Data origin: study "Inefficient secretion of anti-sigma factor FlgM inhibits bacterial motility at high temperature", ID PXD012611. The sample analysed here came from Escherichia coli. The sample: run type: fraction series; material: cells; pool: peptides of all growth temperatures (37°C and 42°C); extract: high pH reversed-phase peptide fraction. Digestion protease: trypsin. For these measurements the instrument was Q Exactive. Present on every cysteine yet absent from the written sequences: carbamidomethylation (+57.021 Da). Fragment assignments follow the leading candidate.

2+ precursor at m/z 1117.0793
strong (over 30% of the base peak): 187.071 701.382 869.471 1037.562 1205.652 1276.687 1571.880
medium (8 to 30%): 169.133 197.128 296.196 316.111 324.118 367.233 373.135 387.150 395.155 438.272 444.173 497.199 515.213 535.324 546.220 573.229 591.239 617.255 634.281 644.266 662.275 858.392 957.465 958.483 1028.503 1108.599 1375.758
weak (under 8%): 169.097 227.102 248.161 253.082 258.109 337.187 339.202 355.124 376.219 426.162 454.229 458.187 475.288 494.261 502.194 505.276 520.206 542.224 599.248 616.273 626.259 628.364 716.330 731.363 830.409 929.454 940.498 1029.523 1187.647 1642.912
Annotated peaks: 248.161 is y2 +TK, 376.219 is y3 +Q, 475.288 is y4 +V, 701.382 is y6 +PE, 869.471 is y8 +PA, 1037.562 is y10 +PA, 1108.599 is y11 +A, 1205.652 is y12 +P, 1276.687 is y13 +A, 1375.758 is y14 +V, 1571.880 is y16 +PV, 1642.912 is y17 +A, 520.206 is b5, 591.239 is b6 +A, 662.275 is b7 +A, 858.392 is b9 +PV, 957.465 is b10 +V, 1028.503 is b11 +A, 1187.647 is y12-18, 502.194 is b5-18, 573.229 is b6-18, 644.266 is b7-18, 634.281 is a7, 830.409 is a9, 169.097 is internal AP, 169.133 is internal PV-28, 187.071 is internal GQ(+0.98), 197.128 is internal PV, 227.102 is internal PE, 258.109 is internal GEA, 296.196 is internal PVV, 316.111 is internal Q(+0.98)GE, 337.187 is internal APAP, 339.202 is internal AAPV, 367.233 is internal APVV, 373.135 is internal GQ(+0.98)GE, 387.150 is internal Q(+0.98)GEA, 454.229 is internal PEVQ, 494.261 is internal PAPEV, 505.276 is internal PAPAPA, 535.324 is internal PVVAPA
Assignment: FGQ(+0.98)GEAAPVVAPAPAPAPEVQTK
Conf.: strong, 90%
Modifications: deamidation on Q3; Mass error: +0.6 ppm; Bonds covered: 13 of 22; Protein: Outer membrane protein A (ompA, P0A911); Observed mass: 2232.144 Da; Residues whose order the peaks leave open: F1-E5, P8-V9, P14-A15, P16-A17, P18-E19, T22-K23